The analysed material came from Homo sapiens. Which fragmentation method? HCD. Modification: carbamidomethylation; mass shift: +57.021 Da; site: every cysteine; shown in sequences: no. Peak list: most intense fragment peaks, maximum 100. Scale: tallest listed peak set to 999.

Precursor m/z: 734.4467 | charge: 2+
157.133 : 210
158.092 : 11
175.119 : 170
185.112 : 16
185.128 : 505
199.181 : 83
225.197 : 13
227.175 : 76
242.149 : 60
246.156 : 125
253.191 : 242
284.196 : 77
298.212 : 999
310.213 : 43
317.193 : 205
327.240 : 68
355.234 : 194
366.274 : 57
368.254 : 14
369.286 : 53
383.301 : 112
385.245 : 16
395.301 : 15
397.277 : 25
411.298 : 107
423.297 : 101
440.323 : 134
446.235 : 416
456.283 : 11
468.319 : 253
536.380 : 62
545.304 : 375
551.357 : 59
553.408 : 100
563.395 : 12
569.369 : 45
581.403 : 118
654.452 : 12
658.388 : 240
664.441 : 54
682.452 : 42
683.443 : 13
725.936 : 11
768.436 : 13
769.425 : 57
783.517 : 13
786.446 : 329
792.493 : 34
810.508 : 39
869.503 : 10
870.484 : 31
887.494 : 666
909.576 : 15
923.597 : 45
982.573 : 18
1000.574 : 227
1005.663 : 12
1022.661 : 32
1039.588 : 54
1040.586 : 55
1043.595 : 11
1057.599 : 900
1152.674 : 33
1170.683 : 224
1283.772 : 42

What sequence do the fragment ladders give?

The precursor at m/z 734.4467, charge 2+, has a neutral mass of 1466.879 Da.

For the y series, read from the C-terminus and start from water plus a proton (19.018):
y1 175.119: +156.101 = R
y2 246.156: +71.037 = A
y3 317.193: +71.037 = A
y4 446.235: +129.042 = E
y5 545.304: +99.069 = V
y6 658.388: +113.084 = L/I
y7 786.446: +128.058 = Q
y8 887.494: +101.048 = T
y9 1000.574: +113.080 = L/I
y10 1057.599: +57.025 = G
y11 1170.683: +113.084 = L/I
y12 1283.772: +113.089 = L/I
From: last y ion; to: whole peptide (MH+); difference: 184.11 = tentatively A + L/I, order unknown

b series | from N-terminus | start H+ (1.007):
b2 185.128: +184.121 = tentatively A + L/I, order unknown
b3 298.212: +113.084 = L/I
b4 411.298: +113.086 = L/I
b5 468.319: +57.021 = G
b6 581.403: +113.084 = L/I
b7 682.452: +101.049 = T
b8 810.508: +128.056 = Q
b9 923.597: +113.089 = L/I
b10 1022.661: +99.064 = V

That gives {184.121}LLGLTQLVEAAR; these steps do not settle the rest. L = Leu or Ile.

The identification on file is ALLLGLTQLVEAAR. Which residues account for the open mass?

Gap 184.121 -> AL (184.121)
Total: 1466.882 Da calculated, 1466.879 Da from the precursor.

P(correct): 99%
Peak assignments:
157.133 a2
158.092 y1-NH3
175.119 y1
185.128 b2
199.181 int(LL-CO)
227.175 int(LL)
242.149 int(QL)
246.156 y2
284.196 int(LLG)
298.212 b3
317.193 y3
383.301 a4
385.245 int(LGLT)
411.298 b4
440.323 a5
446.235 y4
456.283 int(LTQL)
468.319 b5
545.304 y5
553.408 a6
563.395 b6-H2O
581.403 b6
654.452 a7
658.388 y6
664.441 b7-H2O
682.452 b7
725.936 parent-NH3(2+)
768.436 y7-H2O
769.425 y7-NH3
786.446 y7
792.493 b8-H2O
810.508 b8
887.494 y8
923.597 b9
982.573 y9-H2O
1000.574 y9
1022.661 b10
1039.588 y10-H2O
1040.586 y10-H2O iso1
1057.599 y10
1152.674 y11-H2O
1170.683 y11
1283.772 y12